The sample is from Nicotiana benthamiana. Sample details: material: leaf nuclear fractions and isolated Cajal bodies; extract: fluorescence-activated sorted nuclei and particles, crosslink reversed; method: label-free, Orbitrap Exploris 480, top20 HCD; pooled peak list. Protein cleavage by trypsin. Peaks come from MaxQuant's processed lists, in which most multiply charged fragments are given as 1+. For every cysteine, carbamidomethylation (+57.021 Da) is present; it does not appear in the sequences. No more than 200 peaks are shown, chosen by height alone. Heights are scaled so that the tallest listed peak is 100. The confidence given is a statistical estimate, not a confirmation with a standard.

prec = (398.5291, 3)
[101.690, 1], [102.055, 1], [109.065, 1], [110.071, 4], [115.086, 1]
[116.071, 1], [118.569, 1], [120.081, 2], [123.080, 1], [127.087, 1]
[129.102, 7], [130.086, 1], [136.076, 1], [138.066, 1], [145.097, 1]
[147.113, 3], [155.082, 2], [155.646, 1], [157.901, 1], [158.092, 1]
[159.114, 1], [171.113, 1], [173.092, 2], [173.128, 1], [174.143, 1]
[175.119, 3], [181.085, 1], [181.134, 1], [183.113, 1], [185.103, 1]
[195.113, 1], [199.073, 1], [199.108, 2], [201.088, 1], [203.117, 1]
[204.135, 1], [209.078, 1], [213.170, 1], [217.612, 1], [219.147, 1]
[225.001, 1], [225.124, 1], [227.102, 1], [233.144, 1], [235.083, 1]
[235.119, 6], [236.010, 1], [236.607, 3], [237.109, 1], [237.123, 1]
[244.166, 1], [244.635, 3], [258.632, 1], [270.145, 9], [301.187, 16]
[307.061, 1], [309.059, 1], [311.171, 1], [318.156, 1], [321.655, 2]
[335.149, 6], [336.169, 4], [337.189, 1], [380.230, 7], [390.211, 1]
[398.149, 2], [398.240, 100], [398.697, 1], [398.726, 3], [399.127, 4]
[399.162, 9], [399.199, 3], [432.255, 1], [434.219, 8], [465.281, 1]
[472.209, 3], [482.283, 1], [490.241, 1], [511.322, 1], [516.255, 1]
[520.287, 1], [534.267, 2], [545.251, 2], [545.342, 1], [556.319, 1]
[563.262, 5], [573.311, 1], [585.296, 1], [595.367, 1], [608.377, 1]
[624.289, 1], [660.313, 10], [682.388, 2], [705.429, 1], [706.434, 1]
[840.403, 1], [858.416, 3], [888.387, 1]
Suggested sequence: TPHPTPEVCR - 0.99
Error: -0.4 ppm | Matched intensity: 19% | Bonds covered: 7 of 9 | From protein: Uncharacterized protein LOC104218837 (LOC104218837, A0A1U7VZA6) | Protein positions: 388-397 | Observed mass: 1192.565 Da | Order not shown by the fragments: T1-P2, P4-T5
Peak labels:
102.055: immonium E
110.071: immonium H
158.092: y1-NH3
171.113: a2
175.119: y1
199.108: b2
217.612: y3^2+
258.632: b5-H2O^2+
318.156: b3-H2O
321.655: y5-H2O^2+
335.149: y2
336.169: b3
434.219: y3
516.255: b5-H2O
534.267: b5
545.251: y4-H2O
563.262: y4
660.313: y5
840.403: y7-H2O
858.416: y7